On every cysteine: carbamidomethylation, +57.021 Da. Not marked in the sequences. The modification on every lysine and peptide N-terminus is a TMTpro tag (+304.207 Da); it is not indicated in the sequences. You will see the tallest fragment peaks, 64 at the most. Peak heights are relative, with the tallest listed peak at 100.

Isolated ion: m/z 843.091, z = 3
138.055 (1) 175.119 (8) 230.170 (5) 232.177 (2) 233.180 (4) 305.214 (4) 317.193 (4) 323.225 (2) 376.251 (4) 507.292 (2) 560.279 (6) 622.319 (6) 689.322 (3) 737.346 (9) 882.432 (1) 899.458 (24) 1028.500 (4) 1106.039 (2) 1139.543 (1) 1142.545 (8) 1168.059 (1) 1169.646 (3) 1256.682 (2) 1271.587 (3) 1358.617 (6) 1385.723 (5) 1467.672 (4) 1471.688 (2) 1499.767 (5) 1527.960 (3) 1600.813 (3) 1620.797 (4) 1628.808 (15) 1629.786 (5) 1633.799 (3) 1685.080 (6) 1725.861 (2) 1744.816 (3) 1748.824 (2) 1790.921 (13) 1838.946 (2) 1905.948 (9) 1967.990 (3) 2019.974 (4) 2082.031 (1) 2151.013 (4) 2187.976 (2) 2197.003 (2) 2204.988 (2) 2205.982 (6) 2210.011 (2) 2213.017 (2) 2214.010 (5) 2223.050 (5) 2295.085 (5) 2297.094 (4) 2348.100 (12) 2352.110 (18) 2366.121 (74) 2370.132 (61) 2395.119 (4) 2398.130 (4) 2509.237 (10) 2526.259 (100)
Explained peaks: 175.119 = y1 +R; 317.193 = y3 +AA; 560.279 = y5 +NE; 689.322 = y6 +E; 899.458 = y8 +PI; 1028.500 = y9 +E; 1142.545 = y10 +N; 1271.587 = y11 +E; 1358.617 = y12 +S; 1790.921 = y13 +K; 1905.948 = y14 +D; 376.251 = b1 +A; 507.292 = b2 +M; 622.319 = b3 +D; 737.346 = b4 +D; 1169.646 = b5 +K; 1256.682 = b6 +S; 1385.723 = b7 +E; 1499.767 = b8 +N; 1628.808 = b9 +E; 1725.861 = b10 +P; 1838.946 = b11 +I; 1967.990 = b12 +E; 2082.031 = b13 +N; 1106.039 = b14(2+) +E; 882.432 = y8-17; 1600.813 = a9; 305.214 = intact tag
Sequence: AMDDKSENEPIENEAAR
Posterior probability: 0.99
Other candidates: none in contention
Mods: only the fixed ones; Calculated mass: 2526.2517 Da; Explained intensity: 29%; Bonds covered: 15 of 16; Protein: Succinate--CoA ligase [GDP-forming] subunit beta, mitochondrial (Suclg2, A0A8I6AHY6); Location: 285-301; Protein's organism: Rattus norvegicus; Observed mass: 2526.251 Da; Order not fixed by the main ion series: none

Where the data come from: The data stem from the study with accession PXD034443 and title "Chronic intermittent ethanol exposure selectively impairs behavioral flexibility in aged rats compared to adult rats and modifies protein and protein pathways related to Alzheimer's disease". The sample was sourced from Rattus norvegicus. The protein sample was treated with trypsin for digestion. The measurements were made on Q Exactive HF.